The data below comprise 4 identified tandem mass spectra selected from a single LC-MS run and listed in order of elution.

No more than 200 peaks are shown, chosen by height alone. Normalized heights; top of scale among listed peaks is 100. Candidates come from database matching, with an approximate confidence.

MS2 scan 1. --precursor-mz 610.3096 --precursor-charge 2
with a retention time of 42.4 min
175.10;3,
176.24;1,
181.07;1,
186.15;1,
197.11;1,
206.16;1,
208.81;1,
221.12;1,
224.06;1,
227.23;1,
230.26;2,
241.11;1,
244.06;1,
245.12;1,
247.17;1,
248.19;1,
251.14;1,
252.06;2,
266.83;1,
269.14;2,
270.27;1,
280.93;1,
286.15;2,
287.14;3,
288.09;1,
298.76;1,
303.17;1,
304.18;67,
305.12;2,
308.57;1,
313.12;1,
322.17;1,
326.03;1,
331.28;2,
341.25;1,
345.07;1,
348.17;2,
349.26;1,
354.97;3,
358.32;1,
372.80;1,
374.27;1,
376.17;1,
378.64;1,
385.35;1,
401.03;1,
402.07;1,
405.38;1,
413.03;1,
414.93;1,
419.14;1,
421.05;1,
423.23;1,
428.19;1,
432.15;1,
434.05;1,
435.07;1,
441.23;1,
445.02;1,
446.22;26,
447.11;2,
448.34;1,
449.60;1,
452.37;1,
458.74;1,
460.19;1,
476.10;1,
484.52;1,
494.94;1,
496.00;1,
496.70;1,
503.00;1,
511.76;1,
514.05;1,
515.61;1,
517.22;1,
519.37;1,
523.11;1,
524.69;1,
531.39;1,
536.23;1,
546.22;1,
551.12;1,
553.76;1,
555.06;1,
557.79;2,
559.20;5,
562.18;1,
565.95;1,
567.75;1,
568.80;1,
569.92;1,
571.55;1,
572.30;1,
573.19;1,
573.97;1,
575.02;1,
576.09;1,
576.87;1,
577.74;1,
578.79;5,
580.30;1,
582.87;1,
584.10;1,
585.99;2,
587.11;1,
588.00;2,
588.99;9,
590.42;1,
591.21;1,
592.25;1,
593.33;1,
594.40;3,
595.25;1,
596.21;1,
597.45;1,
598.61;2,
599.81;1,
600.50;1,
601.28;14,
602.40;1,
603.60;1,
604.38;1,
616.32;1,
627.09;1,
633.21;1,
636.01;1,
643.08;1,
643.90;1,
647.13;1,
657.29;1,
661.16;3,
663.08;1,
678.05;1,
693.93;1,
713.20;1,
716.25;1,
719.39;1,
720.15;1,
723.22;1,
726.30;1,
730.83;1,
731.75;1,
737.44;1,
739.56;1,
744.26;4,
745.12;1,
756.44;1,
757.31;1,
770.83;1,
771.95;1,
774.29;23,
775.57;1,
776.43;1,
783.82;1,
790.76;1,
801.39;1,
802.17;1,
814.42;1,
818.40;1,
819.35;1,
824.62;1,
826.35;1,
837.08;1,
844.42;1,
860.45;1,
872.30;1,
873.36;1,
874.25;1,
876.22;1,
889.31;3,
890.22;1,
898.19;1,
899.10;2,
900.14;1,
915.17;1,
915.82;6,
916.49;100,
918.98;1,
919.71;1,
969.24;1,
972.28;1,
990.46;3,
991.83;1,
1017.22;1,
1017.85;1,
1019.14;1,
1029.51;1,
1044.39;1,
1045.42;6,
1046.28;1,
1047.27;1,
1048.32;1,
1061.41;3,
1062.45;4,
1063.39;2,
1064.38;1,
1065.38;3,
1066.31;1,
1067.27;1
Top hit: [TMT6plex]-TDLGQGDER (prob. 99%)
Precursor error: +0.3 ppm
Explained intensity: 63%
Backbone bonds with an ion: 6 of 8
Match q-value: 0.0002
Protein: asparaginase (PAPYR_932, A0ABQ8UUV0)
Identified fragments: 175.10 (y1); 287.14 (y2-17); 304.18 (y2); 446.22 (b2); 447.11 (b2 13C); 559.20 (b3); 601.28 (precursor-18(2+)); 661.16 (y6); 744.26 (b5); 745.12 (b5 13C); 774.29 (y7); 889.31 (y8); 890.22 (y8 13C); 916.49 (b7); 1045.42 (b8); 1046.28 (b8 13C)

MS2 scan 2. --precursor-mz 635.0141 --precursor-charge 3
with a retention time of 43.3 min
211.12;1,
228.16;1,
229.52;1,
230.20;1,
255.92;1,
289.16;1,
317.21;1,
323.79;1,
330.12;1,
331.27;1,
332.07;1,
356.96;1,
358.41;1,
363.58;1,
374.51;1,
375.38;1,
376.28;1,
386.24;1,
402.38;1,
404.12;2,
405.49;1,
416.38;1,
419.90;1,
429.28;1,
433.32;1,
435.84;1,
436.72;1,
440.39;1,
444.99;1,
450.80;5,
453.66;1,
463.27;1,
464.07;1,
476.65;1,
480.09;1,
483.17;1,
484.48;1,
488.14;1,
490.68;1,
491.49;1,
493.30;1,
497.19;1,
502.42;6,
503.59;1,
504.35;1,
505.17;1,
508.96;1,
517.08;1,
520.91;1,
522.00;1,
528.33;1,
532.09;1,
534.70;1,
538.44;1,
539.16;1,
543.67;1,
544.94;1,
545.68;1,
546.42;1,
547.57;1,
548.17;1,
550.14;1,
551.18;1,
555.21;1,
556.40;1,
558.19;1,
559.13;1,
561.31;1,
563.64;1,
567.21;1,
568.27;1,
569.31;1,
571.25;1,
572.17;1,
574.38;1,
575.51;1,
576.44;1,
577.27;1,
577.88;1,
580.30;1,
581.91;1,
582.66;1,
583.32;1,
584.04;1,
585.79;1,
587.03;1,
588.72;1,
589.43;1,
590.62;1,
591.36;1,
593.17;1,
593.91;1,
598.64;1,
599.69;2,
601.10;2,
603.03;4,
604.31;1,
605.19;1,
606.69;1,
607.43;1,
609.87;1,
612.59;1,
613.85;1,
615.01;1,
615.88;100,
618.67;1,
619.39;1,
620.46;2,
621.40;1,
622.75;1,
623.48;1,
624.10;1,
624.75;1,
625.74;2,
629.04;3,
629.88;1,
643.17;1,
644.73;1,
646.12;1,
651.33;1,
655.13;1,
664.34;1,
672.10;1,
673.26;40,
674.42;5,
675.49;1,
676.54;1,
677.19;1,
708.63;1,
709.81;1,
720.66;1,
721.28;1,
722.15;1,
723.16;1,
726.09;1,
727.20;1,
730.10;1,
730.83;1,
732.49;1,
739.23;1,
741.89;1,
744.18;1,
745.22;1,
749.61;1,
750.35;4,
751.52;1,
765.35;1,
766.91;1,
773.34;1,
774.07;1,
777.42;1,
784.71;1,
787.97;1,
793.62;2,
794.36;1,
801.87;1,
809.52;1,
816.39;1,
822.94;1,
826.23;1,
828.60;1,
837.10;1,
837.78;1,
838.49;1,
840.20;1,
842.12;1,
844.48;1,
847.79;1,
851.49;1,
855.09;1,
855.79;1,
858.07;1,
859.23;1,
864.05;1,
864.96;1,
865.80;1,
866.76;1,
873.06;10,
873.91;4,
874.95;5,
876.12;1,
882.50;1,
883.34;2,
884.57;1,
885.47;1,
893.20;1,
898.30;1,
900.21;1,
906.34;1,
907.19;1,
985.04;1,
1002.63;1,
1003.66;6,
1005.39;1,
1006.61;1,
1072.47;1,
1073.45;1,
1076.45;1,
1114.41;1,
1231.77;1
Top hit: [TMT6plex]-SSPGDARPPSATSSK[TMT6plex] (prob. 90%)
Precursor error: -0.4 ppm
Explained intensity: 61%
Backbone bonds with an ion: 3 of 14
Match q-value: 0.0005
Protein: ATP-binding cassette sub-family A member 1 (PAPYR_655, A0ABQ8UU58)
Identified fragments: 404.12 (b2); 450.80 (b7(2+)); 502.42 (y8(2+)); 615.88 (y10(2+)); 629.04 (precursor-18(3+)); 673.26 (b5 or y11(2+)); 750.35 (y13(2+)); 1003.66 (y8)

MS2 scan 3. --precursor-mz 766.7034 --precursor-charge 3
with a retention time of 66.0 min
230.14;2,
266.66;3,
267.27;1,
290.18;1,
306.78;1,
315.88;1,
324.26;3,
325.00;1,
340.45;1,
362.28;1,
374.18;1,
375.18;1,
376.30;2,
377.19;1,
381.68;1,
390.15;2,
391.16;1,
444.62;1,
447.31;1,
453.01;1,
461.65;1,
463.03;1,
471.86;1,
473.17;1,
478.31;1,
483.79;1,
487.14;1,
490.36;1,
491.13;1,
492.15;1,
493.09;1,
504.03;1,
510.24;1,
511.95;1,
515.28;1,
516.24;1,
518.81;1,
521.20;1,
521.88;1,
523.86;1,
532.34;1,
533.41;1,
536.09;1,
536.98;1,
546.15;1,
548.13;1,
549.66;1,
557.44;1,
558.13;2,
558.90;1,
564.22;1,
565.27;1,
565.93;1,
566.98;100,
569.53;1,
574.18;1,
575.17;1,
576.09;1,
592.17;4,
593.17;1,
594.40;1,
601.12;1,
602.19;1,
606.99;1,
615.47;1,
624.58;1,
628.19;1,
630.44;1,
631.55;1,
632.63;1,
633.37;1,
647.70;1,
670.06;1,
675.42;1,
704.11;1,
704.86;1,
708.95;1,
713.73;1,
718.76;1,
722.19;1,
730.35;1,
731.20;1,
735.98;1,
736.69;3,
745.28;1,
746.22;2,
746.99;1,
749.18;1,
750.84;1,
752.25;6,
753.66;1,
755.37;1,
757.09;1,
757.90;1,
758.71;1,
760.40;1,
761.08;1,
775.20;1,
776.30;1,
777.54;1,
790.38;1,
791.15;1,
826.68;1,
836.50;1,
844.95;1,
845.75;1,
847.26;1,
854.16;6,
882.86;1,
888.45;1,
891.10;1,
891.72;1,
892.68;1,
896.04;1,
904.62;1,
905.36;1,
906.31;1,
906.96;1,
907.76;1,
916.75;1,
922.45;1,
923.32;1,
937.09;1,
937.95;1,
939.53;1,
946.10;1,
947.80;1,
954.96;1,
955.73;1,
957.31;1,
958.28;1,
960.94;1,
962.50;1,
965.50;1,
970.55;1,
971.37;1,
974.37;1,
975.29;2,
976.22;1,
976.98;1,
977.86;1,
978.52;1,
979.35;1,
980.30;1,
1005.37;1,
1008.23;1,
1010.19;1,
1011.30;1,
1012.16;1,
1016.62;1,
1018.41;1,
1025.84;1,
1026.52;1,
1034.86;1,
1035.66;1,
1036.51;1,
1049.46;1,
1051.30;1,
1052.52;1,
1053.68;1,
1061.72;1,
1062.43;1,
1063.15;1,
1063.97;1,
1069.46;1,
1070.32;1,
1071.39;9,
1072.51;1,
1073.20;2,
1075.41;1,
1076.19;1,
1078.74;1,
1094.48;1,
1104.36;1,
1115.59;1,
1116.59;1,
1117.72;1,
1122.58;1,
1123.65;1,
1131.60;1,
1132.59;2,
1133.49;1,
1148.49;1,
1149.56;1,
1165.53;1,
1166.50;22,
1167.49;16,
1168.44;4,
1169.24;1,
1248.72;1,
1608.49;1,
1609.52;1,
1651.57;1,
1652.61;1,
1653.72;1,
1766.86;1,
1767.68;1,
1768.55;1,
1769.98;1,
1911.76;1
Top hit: [TMT6plex]-C[Carbamidomethyl]TTPTTC[Carbamidomethyl]DPLC[Carbamidomethyl]DDRK[TMT6plex] (prob. 99%)
Precursor error: +1.2 ppm
Explained intensity: 58%
Backbone bonds with an ion: 4 of 14
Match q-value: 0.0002
Protein: Cathepsin B (PAPYR_7040, A0ABQ8UDW1)
Identified fragments: 266.66 (y2(2+)); 324.26 (y3(2+)); 566.98 (y7(2+)); 592.17 (b3); 593.17 (b3 13C); 854.16 (y12(2+)); 1166.50 (b8); 1167.49 (b8 13C)

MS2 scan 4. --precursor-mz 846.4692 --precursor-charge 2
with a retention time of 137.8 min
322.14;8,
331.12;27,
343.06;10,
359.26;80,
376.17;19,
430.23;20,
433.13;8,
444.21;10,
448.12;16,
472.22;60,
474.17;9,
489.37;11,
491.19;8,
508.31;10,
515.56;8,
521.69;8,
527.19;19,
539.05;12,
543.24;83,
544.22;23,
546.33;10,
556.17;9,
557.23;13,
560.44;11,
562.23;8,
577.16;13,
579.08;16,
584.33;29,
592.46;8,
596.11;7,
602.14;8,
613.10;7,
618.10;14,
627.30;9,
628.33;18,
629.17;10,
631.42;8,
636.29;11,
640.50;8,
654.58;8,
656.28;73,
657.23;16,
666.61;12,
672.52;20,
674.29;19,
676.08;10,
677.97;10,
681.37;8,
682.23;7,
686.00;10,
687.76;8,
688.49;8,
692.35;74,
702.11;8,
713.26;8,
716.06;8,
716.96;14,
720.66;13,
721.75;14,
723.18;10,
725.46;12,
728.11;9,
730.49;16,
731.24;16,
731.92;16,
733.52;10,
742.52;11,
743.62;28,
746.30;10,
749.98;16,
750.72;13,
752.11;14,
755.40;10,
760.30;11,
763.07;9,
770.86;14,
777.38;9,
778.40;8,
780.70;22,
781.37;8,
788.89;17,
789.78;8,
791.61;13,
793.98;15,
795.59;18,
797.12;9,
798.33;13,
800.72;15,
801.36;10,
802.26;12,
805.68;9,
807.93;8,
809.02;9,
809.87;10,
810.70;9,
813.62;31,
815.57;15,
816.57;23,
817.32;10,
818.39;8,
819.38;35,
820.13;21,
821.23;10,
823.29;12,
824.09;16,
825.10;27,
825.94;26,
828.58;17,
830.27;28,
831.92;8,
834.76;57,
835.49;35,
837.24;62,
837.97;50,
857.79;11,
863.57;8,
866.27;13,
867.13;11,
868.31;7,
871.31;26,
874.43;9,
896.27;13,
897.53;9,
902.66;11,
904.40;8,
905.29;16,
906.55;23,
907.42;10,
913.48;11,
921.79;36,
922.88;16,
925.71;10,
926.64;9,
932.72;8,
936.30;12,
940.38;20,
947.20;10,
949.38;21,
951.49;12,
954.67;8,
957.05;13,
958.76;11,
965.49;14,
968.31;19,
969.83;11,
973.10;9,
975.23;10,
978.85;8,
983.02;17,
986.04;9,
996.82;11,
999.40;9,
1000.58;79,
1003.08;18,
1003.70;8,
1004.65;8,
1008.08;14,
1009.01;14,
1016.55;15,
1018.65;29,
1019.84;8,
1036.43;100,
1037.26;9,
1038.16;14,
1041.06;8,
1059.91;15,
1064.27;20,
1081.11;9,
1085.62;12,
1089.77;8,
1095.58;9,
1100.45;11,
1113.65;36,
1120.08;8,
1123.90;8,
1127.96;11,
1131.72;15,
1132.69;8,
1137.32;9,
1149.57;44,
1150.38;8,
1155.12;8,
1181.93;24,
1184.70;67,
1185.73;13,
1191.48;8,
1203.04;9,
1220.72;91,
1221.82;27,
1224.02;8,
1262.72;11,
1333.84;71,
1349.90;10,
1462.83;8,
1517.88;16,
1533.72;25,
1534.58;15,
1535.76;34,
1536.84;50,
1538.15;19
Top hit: [TMT6plex]-EIAISQELAWFR (prob. 99%)
Precursor error: -0.4 ppm
Explained intensity: 32%
Backbone bonds with an ion: 10 of 11
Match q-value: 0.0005
Protein: Geranylgeranyl transferase type-2 subunit alpha (PAPYR_530, A0ABQ8UWR1)
Identified fragments: 322.14 (y2); 359.26 (b1); 472.22 (b2); 491.19 (y3-17); 508.31 (y3); 543.24 (b3); 544.22 (b3 13C); 562.23 (y4-17); 656.28 (b4); 657.23 (b4 13C); 692.35 (y5); 725.46 (b5-18); 743.62 (b5); 837.24 (precursor-18(2+)); 949.38 (y7); 1000.58 (b7); 1036.43 (y8); 1037.26 (y8 13C); 1113.65 (b8); 1149.57 (y9); 1150.38 (y9 13C); 1184.70 (b9); 1185.73 (b9 13C); 1220.72 (y10); 1221.82 (y10 13C); 1333.84 (y11); 1517.88 (b11)

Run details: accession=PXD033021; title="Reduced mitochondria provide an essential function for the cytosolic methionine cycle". Organism(s): Paratrimastix pyriformis. For digestion, trypsin was used. The instrument in this experiment was Orbitrap Fusion; ions were fragmented by CID. Fragments were measured at unit resolution, so match them within 0.5 m/z.